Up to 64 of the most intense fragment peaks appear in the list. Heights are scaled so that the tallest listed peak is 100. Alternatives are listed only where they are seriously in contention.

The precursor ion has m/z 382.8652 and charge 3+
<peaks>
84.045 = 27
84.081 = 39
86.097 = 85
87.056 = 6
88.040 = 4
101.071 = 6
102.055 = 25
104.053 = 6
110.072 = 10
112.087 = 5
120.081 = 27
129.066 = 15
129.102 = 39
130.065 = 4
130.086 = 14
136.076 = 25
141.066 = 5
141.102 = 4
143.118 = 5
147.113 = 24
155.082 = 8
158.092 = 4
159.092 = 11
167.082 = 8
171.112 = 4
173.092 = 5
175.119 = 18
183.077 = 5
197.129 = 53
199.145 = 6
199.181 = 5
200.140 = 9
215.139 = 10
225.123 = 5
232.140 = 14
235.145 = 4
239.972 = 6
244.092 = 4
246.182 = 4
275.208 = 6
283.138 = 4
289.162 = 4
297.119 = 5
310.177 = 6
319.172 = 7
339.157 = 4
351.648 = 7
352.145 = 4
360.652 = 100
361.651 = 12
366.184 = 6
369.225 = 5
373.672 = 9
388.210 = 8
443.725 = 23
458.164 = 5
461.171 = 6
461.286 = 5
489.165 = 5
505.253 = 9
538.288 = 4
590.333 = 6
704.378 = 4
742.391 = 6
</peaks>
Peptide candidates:
- EIEANEWKK (confident)
Molecular formula: C51H79N13O17
Calculated mass: 1145.5717 Da
Share of listed intensity explained: 41%
Bond coverage: 6 of 8
Precursor neutral mass: 1145.574 Da
Peak labels:
mz,ion
84.045,E-18 immonium
84.081,K-17 immonium
86.097,L/I immonium
87.056,N immonium
102.055,a1
129.102,y1-18
130.086,y1-17
147.113,y1
159.092,W immonium
215.139,a2
225.123,b2-18
275.208,y2
388.210,y6^2
443.725,y7-18^2
461.286,y3
590.333,y4
704.378,y5

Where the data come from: Species in the dataset: Homo sapiens and Mus musculus. Peptides were generated by digestion with trypsin. Acquired on Q Exactive.